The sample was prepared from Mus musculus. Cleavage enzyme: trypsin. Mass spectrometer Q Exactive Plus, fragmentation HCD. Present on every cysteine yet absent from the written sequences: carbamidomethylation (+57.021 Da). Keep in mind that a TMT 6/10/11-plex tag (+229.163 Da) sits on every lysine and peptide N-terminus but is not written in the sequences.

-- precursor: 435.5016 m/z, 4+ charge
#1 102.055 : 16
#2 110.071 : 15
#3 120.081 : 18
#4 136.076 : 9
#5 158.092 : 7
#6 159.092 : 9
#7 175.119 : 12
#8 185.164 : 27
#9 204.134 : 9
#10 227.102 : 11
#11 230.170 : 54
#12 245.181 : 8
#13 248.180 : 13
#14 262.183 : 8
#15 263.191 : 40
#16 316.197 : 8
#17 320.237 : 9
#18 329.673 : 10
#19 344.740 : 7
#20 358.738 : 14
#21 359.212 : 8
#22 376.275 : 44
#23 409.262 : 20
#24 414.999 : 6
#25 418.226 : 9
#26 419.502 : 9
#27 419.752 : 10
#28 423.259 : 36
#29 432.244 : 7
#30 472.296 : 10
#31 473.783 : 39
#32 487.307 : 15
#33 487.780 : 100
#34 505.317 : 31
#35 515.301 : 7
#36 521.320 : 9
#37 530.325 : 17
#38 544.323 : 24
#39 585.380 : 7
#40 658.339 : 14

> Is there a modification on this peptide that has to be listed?
Yes, list oxidation on M6.

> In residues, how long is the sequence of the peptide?
8 amino acid residues.

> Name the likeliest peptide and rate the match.
EKEELM(ox)EK
Certainty: 99%

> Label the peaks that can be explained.
- y1, 376.275
- y2, 505.317
- b1, 359.212
- b2(2+), 358.738
- b3(2+), 423.259
- b4(2+), 487.780
- b5(2+), 544.323
- y2-H2O, 487.307
- p-CH4SO(4+), 419.502
- E immonium, 102.055
- whole tag, 230.170
- p-CH4SO(4+) iso1, 419.752